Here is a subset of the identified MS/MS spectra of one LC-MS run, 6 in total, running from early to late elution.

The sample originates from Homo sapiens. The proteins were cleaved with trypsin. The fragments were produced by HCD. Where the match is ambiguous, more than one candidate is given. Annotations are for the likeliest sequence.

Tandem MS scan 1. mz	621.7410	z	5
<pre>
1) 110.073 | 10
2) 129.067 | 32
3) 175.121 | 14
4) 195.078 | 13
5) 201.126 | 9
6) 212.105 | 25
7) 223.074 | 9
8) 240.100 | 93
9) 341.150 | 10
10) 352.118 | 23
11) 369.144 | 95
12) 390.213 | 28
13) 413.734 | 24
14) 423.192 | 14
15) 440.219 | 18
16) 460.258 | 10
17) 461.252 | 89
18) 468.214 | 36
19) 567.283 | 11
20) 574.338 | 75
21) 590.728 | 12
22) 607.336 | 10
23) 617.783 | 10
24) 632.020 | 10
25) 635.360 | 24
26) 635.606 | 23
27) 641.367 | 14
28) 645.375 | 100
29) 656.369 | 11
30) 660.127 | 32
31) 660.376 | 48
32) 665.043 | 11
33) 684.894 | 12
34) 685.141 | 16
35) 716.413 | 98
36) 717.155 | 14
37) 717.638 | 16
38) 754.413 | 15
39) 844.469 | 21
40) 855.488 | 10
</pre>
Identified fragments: 645.375 = y6 | 716.413 = y7 | 369.144 = b3 | 240.100 = b2 | 461.252 = y4 | 574.338 = y5 | 468.214 = b4 | 390.213 = y3 | 212.105 = a2 | 413.734 = y8-H2O(2+) | 352.118 = b3-NH3 | 844.469 = y8 | 440.219 = a4 | 754.413 = b19(3+) | 175.121 = y1 | 567.283 = b5 | 110.073 = immonium H | 341.150 = a3 | 223.074 = b2-NH3
Interpretation: (pyro)-QQEVVLWRKGDIVRKSMSHQAAIASQR
Certainty: 90%
Mods: cyclisation to pyroglutamate on the N-terminus
Share of listed intensity explained: 69%

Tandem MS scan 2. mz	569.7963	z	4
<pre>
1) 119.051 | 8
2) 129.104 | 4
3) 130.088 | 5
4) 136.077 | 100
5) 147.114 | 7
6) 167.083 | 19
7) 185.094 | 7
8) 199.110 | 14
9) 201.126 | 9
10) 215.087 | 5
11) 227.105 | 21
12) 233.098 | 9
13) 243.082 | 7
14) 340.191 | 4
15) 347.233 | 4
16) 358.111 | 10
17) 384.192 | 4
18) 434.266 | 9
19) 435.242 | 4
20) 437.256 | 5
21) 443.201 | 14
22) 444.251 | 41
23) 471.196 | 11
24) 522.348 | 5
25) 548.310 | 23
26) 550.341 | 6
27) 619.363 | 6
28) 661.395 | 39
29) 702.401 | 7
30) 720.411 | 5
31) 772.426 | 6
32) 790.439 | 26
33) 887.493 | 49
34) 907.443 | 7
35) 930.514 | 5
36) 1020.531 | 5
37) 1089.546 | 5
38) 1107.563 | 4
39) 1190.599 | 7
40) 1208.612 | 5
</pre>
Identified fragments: 136.077 = immonium Y | 887.493 = y8 | 444.251 = y8(2+) | 661.395 = y6 | 790.439 = y7 | 548.310 = y5 | 227.105 = internal PE | 199.110 = internal PE-CO | 471.196 = b4-H2O | 358.111 = b3-H2O | 201.126 = internal LS | 434.266 = y4 | 233.098 = a2 | 243.082 = b2-H2O | 147.114 = y1 | 907.443 = b8-H2O | 772.426 = y7-H2O | 1208.612 = b11-H2O | 437.256 = internal VVHT | 1020.531 = b9-H2O | 130.088 = y1-NH3 | 435.242 = y8-H2O(2+) | 1107.563 = b10-H2O | 129.104 = y1-H2O | 347.233 = y3 | 340.191 = internal PEL
Interpretation: EMDIVVHTLSTYPELNSSIK
Certainty: 90%
Mods: none
Share of listed intensity explained: 81%

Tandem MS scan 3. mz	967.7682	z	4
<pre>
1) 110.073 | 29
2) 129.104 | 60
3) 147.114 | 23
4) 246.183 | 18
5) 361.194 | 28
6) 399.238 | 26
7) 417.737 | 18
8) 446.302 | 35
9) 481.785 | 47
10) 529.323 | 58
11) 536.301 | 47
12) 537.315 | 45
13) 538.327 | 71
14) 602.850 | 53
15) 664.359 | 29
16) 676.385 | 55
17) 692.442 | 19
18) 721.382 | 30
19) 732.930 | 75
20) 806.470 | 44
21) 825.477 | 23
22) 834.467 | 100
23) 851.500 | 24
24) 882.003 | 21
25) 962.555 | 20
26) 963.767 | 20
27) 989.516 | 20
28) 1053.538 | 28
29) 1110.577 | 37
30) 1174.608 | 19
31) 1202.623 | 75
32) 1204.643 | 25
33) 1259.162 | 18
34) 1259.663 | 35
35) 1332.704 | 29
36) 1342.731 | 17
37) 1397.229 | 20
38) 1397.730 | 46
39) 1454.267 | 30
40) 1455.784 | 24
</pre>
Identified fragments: 834.467 = b7 | 1202.623 = y20(2+) | 732.930 = b12(2+) | 538.327 = b9(2+) | 129.104 = y1-H2O | 529.323 = b9-H2O(2+) | 676.385 = b11(2+) | 602.850 = b10(2+) | 481.785 = b8(2+) | 536.301 = b4 | 1397.730 = y23(2+) isotope | 806.470 = a7 | 1259.663 = y21(2+) isotope | 446.302 = y4 | 721.382 = b6 | 110.073 = immonium H | 664.359 = b5 | 1332.704 = y22(2+) | 361.194 = b6(2+) | 1053.538 = y17(2+) | 399.238 = b3 | 147.114 = y1 | 882.003 = b15(2+) | 962.555 = b8 | 1397.229 = y23(2+) | 692.442 = y6 | 1259.162 = y21(2+) | 246.183 = y2 | 417.737 = b7(2+)
Interpretation: RLEHQGIKIEFIGQIELYYDRGNHHEFVSLVK
Certainty: 90%
Mods: none
Share of listed intensity explained: 80%

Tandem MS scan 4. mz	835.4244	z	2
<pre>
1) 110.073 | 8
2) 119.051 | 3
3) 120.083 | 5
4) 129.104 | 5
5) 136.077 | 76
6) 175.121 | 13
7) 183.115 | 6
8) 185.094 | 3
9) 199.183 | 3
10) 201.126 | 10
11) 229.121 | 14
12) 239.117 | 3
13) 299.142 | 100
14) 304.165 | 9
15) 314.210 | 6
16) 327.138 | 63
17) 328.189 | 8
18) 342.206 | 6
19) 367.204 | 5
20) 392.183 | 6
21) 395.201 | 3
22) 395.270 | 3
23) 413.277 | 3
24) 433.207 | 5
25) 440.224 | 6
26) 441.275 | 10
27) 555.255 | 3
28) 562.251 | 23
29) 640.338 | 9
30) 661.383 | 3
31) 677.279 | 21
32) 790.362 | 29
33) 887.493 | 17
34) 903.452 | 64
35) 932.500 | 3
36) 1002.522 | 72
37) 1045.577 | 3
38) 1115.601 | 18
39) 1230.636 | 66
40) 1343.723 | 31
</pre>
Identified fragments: 299.142 = a2 | 136.077 = immonium Y | 1002.522 = y8 | 1230.636 = y10 | 903.452 = y7 | 327.138 = b2 | 1343.723 = y11 | 790.362 = y6 | 562.251 = y4 | 677.279 = y5 | 1115.601 = y9 | 229.121 = internal LN(deam) | 175.121 = y1 | 201.126 = internal LN(deam)-CO | 441.275 = internal LN(deam)LV | 304.165 = y2 | 328.189 = internal N(deam)LV | 392.183 = internal YLN(deam) | 440.224 = b3 | 342.206 = internal LN(deam)L | 433.207 = y3 | 555.255 = b4
Interpretation: YYLN(deam)LVLIDEEER
Certainty: 99%
Mods: deamidation on N4
Share of listed intensity explained: 88%

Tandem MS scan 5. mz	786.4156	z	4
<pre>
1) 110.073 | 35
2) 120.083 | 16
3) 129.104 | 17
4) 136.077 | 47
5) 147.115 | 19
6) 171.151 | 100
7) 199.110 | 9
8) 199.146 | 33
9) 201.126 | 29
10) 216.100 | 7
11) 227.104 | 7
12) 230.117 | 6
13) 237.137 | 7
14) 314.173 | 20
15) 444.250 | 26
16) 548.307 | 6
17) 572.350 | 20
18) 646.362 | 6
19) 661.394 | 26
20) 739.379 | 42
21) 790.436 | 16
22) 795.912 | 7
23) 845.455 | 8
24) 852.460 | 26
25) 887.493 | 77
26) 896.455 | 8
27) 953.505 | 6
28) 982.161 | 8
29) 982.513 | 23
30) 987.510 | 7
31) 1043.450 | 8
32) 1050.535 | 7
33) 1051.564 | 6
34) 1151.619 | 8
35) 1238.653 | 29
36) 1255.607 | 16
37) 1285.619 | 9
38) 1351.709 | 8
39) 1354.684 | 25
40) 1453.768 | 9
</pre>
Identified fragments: 887.493 = y8 | 136.077 = immonium Y | 110.073 = immonium H | 1238.653 = y11 | 661.394 = y6 | 444.250 = y8(2+) | 314.173 = internal DVV | 147.115 = y1 | 129.104 = y1-H2O | 790.436 = y7 | 1351.709 = y12 | 1151.619 = y10 | 1050.535 = y9 | 548.307 = y5
Interpretation: (ac)-RLNDVVKEMDIVVHTLSTYPELNSSIK
Certainty: 90%
Mods: acetylation on the N-terminus
Share of listed intensity explained: 43%

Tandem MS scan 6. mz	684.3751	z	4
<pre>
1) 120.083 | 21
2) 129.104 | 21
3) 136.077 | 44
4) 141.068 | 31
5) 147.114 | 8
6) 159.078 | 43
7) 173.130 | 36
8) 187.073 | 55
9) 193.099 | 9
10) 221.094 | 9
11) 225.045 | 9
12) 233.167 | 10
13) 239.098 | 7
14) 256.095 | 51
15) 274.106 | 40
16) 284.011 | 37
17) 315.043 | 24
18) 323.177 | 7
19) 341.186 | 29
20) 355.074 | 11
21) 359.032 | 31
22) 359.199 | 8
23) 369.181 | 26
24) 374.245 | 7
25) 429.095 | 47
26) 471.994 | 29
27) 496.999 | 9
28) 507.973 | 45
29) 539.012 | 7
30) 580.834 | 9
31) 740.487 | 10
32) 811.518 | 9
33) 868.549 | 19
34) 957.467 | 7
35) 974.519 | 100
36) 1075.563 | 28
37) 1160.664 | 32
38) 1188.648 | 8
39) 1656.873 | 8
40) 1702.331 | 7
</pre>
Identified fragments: 974.519 = y8 | 187.073 = b2 | 256.095 = b3-H2O | 136.077 = immonium Y | 159.078 = a2 | 274.106 = b3 | 1075.563 = y9 | 369.181 = b4-H2O | 129.104 = y1-H2O | 120.083 = immonium F | 740.487 = internal PIRLFL | 221.094 = internal GY | 193.099 = internal GY-CO | 147.114 = y1 | 1188.648 = y10 | 374.245 = y3
Interpretation: GESIPIRLFLAGYELTPTMRDINK
Certainty: 90%
Mods: none
Share of listed intensity explained: 50%